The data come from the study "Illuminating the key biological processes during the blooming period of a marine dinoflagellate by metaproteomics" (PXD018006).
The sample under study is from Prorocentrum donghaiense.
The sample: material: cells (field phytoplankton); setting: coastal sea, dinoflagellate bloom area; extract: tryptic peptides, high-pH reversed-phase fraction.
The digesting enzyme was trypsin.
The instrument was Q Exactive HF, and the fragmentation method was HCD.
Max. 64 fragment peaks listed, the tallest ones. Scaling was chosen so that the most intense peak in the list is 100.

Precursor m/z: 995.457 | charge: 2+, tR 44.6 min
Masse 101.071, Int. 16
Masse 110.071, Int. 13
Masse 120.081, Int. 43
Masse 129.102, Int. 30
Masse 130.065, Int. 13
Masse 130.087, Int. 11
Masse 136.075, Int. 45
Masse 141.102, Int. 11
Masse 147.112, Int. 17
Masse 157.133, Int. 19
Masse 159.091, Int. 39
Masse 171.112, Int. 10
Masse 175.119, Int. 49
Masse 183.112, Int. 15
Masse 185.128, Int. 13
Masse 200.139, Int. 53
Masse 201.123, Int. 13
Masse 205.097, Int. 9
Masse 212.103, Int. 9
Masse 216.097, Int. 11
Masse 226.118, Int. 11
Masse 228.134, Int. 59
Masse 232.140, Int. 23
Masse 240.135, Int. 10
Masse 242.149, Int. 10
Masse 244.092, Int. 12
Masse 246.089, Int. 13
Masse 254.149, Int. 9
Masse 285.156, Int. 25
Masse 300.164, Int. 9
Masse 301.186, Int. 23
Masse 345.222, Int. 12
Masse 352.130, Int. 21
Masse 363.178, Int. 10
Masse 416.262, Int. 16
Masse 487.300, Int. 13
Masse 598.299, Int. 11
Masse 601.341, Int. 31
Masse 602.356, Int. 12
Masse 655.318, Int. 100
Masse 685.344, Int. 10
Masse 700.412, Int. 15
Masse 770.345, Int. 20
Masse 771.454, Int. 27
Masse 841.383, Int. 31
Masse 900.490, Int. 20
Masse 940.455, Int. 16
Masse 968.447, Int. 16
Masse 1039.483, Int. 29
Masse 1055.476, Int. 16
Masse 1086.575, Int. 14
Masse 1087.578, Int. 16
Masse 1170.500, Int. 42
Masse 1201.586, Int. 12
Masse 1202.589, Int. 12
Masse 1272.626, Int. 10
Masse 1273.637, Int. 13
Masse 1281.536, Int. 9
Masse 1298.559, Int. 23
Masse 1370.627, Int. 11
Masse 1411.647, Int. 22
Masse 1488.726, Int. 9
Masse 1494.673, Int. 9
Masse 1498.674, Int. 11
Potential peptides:
1) NIGFM(ox)LQDDVADGPYYR (0.99)
Calculated monoisotopic mass: 1988.8938 Da | Bonds covered: 12 of 16 | Precursor neutral mass: 1988.899 Da
Labelled peaks: 101.071 Q immonium, 120.081 F immonium, 136.075 Y immonium, 171.112 internal IG, 175.119 y1, 200.139 a2, 205.097 internal GF, 216.097 internal QD-CO, 228.134 b2, 242.149 internal LQ, 244.092 internal QD, 285.156 b3, 352.130 internal GFM(ox), 598.299 y4, 655.318 y5, 770.345 y6, 841.383 y7, 940.455 y8, 1055.476 y9, 1170.500 y10, 1281.536 y11-NH3, 1298.559 y11, 1411.647 y12